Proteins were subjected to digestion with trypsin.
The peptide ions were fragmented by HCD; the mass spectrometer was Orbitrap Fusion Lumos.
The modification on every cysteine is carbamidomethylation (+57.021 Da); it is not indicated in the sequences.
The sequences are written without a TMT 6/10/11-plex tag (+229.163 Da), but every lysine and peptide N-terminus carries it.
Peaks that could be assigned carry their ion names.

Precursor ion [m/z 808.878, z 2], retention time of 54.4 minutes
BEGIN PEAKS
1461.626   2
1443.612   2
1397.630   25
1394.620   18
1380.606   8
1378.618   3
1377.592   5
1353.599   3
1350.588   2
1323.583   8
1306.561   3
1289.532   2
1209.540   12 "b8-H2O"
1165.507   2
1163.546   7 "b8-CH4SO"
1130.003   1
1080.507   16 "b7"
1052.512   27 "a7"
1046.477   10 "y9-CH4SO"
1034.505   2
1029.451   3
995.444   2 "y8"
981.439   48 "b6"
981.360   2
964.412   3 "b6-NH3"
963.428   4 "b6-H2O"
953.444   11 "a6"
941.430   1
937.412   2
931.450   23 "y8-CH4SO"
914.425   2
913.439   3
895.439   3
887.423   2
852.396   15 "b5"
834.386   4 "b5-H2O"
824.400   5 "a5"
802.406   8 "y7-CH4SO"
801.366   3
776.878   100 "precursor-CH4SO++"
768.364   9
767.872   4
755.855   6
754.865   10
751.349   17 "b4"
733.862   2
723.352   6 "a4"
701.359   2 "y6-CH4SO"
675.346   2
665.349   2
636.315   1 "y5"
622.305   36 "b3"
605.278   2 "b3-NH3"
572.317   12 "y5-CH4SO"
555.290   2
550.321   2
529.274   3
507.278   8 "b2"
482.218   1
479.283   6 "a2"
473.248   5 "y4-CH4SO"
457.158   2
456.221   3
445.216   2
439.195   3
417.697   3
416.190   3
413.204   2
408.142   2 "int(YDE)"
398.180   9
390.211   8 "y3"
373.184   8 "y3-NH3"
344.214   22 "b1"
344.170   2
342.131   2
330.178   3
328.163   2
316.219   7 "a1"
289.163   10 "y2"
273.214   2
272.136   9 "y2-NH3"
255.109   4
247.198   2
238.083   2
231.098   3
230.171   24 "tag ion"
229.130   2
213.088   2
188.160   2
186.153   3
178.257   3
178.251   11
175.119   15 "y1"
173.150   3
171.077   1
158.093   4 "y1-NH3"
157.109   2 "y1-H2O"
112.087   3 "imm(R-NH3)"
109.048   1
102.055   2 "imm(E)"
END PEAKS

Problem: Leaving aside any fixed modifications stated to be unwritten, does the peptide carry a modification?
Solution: Yes. Modification list: oxidation on M8.

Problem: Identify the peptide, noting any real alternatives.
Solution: NYDETEVM(+15.99)TNR, confident, 99%

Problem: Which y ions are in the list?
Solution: y1, y2, y3, y5 and y8.

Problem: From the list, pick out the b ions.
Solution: b1, b2, b3, b4, b5, b6 and b7.

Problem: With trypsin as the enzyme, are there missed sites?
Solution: No.